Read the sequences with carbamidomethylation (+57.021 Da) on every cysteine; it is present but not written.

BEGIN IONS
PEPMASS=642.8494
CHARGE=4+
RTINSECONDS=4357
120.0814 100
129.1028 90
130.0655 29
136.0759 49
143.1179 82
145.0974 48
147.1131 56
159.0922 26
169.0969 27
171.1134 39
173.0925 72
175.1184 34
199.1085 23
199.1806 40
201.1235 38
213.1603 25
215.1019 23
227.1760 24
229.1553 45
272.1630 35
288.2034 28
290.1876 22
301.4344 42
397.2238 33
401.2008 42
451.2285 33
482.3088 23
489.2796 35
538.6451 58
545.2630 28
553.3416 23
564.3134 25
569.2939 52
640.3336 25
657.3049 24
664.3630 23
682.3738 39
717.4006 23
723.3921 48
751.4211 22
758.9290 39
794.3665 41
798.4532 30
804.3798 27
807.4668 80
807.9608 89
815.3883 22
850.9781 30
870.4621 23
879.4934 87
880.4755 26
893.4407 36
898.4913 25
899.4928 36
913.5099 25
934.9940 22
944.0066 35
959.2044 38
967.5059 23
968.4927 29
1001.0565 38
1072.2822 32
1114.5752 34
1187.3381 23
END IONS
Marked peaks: y(1) +K (147.1131), y(14)^2 (758.9290), y(15)^2 +P (807.4668), y(15)^3 (538.6451), y(16)^2 +S (850.9781), y(17)^2 +G (879.4934), y(18)^2 +E (944.0066), y(21)^3 +PAL (723.3921), b(2) +TA (173.0925), b(3) +V (272.1630), b(4) +E (401.2008), b(6) +PA (569.2939), b(7) +L (682.3738), y(1)-H2O (129.1028), y(15)-H2O^2 (798.4532), y(18)-H2O^2 (934.9940), b(7)-H2O (664.3630), a(2) (145.0974)
Leading candidate: TAVEPALEGSPTAGSLKDVVEELKK
Estimated confidence: 90%
Modified residues: none
Precursor error: -0.4 ppm
Share of listed intensity explained: 36%
Bonds covered: 10 of 24
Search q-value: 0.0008
Species: Danio rerio
Stretches of unproven order: T1-A2, P5-A6, T12-K24

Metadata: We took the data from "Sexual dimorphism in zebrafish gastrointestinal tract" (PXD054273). Taxonomy: Danio rerio. The sample: material: gastrointestinal tract. For digestion, trypsin was used. Run on Q Exactive HF, fragmented with HCD.